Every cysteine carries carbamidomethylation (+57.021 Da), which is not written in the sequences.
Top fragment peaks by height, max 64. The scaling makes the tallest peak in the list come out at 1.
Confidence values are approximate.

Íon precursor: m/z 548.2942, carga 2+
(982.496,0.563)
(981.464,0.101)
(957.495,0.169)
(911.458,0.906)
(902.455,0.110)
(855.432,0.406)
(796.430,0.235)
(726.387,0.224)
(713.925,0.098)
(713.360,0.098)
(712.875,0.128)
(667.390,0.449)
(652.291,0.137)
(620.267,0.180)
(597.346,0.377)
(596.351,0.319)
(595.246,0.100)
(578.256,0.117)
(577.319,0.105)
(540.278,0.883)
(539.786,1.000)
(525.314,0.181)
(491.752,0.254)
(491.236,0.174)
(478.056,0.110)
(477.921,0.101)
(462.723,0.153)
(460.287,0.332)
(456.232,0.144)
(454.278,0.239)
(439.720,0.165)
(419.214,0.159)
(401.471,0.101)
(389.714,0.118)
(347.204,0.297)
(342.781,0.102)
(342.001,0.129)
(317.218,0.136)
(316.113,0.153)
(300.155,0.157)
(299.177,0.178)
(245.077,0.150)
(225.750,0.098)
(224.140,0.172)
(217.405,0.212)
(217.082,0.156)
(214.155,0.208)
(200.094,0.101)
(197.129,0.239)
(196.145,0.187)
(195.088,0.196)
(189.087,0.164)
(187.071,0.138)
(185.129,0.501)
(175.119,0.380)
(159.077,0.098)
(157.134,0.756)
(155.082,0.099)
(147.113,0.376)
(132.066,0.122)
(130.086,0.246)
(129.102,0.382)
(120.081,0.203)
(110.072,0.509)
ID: IADEAAAHGLK
Posterior probability: 0.99
Elemental formula: C47H78N14O16
Precursor error: +1.7 ppm
Backbone bonds with an ion: 9 of 10
Precursor neutral mass: 1094.574 Da
Order not shown by the fragments: G9-L10
Peak assignments:
- y1, 147.11
- y3, 317.22
- y4, 454.28
- y5, 525.31
- y6, 596.35
- y7, 667.39
- y8, 796.43
- y9, 911.46
- y9++, 456.23
- y10, 982.50
- y10++, 491.75
- b2, 185.13
- b3, 300.16
- y1-H2O, 129.10
- y1-NH3, 130.09
- y8-H2O++, 389.71
- a2, 157.13
- parent-NH3++, 539.79
- internal-AD-CO, 159.08
- internal-AD, 187.07
- internal-HG, 195.09
- internal-DE-CO, 217.08
- internal-DE, 245.08
- internal-ADE, 316.11
- H immonium, 110.07

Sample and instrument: The sample is from Phaffia rhodozyma. Sample conditions: strain: CBS 6938; genotype: wild type; material: cells; time: 12 h culture; extract: K-ε-GG ubiquitin remnant peptide enrichment. Proteins were subjected to digestion with trypsin. The spectra come from Q Exactive HF-X, and fragmentation was by HCD.